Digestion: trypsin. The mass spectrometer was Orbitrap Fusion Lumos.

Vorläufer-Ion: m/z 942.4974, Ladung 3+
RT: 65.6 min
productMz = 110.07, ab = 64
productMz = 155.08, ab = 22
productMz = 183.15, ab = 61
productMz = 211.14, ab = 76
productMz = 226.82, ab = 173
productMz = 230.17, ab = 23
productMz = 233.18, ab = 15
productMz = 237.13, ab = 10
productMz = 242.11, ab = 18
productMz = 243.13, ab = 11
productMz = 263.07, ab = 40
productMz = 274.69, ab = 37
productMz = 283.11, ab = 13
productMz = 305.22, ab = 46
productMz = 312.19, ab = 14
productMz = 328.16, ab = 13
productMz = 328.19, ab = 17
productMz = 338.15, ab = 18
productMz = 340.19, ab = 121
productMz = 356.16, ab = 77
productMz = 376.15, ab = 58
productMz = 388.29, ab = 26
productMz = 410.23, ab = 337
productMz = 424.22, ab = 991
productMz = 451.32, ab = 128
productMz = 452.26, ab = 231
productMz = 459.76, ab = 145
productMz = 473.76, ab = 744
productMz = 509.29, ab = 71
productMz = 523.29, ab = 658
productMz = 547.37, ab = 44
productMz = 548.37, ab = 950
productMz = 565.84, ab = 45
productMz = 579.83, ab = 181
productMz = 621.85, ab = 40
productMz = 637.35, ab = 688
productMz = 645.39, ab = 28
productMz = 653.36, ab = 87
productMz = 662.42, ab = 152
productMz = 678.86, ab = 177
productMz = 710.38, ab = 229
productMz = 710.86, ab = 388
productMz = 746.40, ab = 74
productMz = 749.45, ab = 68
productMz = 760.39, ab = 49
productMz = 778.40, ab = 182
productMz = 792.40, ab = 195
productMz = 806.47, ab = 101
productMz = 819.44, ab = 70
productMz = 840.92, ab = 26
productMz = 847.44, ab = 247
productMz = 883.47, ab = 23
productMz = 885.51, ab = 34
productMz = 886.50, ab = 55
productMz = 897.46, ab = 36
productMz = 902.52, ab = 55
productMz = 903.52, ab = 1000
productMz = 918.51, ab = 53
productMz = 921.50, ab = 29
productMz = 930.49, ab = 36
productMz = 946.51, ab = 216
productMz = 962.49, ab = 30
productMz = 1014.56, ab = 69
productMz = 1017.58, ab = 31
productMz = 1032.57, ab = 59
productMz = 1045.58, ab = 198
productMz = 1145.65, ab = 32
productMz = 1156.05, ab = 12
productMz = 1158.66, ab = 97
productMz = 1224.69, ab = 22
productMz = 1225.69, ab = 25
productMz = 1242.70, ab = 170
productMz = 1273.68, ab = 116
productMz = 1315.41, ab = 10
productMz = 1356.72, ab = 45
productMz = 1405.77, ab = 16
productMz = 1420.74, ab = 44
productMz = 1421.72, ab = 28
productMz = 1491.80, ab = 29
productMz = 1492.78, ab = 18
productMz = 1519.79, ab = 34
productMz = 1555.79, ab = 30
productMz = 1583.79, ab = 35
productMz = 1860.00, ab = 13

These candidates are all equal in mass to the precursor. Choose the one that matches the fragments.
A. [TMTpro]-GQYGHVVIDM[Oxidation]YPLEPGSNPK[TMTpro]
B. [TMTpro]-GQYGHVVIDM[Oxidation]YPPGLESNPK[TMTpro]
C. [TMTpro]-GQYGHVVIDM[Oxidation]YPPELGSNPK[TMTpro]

Answer: A ([TMTpro]-GQYGHVVIDM[Oxidation]YPLEPGSNPK[TMTpro]). The b and y ion matches total 30 for A, 26 for B and 27 for C.

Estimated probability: 99%
Explained peaks:
mz,ion
110.07,Imm-H
155.08,int PG
183.15,int PL-CO
211.14,int PL
237.13,int HV
242.11,int PGS
243.13,int LE
263.07,int DM[Oxidation]
274.69,y2 2+
305.22,tag ion
328.19,int VID
340.19,int PLE
356.16,int PGSN
376.15,int IDM[Oxidation]
424.22,b5 2+
451.32,y1
452.26,y6 2+
473.76,b6 2+
523.29,b7 2+
548.37,y2
579.83,b8 2+
621.85,y9 2+
637.35,b9 2+
645.39,y3-NH3
653.36,b3
662.42,y3
710.38,b4
710.86,b10 2+
749.45,y4
792.40,b11 2+
806.47,y5
819.44,a5
840.92,b12 2+
847.44,b5
885.51,y6-H2O
886.50,y6-NH3
897.46,b13 2+
903.52,y6
918.51,a6
946.51,b6
1014.56,y7-H2O
1017.58,a7
1032.57,y7
1045.58,b7
1145.65,y8
1158.66,b8
1224.69,y9-H2O
1225.69,y9-H2O iso1
1242.70,y9
1273.68,b9
1356.72,b10-CH4SO
1405.77,y10
1519.79,b11-CH4SO
1555.79,a11
1583.79,b11